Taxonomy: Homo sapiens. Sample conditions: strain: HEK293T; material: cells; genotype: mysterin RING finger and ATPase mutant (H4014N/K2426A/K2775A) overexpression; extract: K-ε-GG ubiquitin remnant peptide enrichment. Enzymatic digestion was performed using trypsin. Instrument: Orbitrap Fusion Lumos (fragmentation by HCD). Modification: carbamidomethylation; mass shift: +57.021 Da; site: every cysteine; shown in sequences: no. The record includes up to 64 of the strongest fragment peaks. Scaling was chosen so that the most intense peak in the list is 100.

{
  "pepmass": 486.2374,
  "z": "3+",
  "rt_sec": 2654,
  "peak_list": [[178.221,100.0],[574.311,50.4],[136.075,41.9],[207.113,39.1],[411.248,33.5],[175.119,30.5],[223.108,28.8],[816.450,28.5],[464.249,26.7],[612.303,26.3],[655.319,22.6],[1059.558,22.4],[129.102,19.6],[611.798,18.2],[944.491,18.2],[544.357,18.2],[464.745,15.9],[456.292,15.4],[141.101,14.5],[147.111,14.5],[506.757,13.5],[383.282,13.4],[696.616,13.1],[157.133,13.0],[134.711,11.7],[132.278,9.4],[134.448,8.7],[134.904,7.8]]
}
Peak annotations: 136.075 [immonium Y], 175.119 [y1], 207.113 [a2], 411.248 [y3], 464.249 [y6-NH3(2+)], 574.311 [y4], 611.798 [y8(2+)], 612.303 [y8(2+) isotope], 655.319 [y9(2+)], 816.450 [y5]
Rank 1: FSYDQK(+114.04)YHVR - near certain, 99%
Modifications: a diglycine remnant of ubiquitin on K6
Theoretical neutral mass: 1455.6895 Da
Mass error: +0.6 ppm
Cleavages seen: 6 of 9
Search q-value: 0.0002
From protein: Ubiquitin carboxyl-terminal hydrolase 38 (USP38, Q8NB14)
Position in protein: 768-777
Precursor neutral mass: 1455.690 Da
Residues the ladder does not order: Y3-Q5, H8-V9